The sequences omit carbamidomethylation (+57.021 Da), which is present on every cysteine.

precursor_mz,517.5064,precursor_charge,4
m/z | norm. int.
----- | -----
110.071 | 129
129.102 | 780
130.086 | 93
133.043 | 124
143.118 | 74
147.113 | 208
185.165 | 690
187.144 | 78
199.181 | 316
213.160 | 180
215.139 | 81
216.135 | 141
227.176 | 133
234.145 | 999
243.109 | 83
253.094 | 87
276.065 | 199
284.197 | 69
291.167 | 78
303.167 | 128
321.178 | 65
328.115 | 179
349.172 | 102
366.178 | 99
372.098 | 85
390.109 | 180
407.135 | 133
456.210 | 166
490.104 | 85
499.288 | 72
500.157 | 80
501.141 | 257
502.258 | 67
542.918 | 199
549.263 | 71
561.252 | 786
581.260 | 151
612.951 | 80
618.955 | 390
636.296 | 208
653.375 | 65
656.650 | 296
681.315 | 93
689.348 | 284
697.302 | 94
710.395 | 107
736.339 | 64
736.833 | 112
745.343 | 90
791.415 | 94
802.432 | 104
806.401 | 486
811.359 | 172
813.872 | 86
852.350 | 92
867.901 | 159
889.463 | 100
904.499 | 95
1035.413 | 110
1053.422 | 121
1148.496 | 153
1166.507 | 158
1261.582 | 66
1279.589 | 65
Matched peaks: y1 +K at 147.113, y2 +S at 234.145, y3 +D at 349.172, y5 +PD at 561.252, y6 +K at 689.348, y7 +I at 802.432, y8 +S at 889.463, y9²⁺ +N at 502.258, y12²⁺ +NN(+0.98)E at 681.315, y13²⁺ +Q at 745.343, y14²⁺ +H at 813.872, y14³⁺ at 542.918, y15³⁺ +D at 581.260, y16³⁺ +L at 618.955, y17³⁺ +L at 656.650, b2 +VL at 213.160, y1-H2O at 129.102, y1-NH3 at 130.086, y2-H2O at 216.135, y13-H2O²⁺ at 736.339, y13-NH3²⁺ at 736.833, a2 at 185.165, internal LL-CO at 199.181, internal LL at 227.176, internal QN at 243.109, internal DH at 253.094, internal PDD at 328.115, internal LDH at 366.178, internal KPDD at 456.210, immonium H at 110.071
Putative peptide: VLLDHQNN(+0.98)ENSIKPDDSK
Confidence: 0.50
Runners-up: VLLDHQN(+0.98)NENSIKPDDSK (confidence 0.45)

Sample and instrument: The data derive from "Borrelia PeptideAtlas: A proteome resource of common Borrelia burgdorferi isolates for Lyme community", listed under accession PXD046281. Source species: Borreliella burgdorferi. Conditions of this sample: run type: fraction series; strain: B31-5A4; extract: total proteome, high pH reversed-phase fractionation; fraction: fraction 7.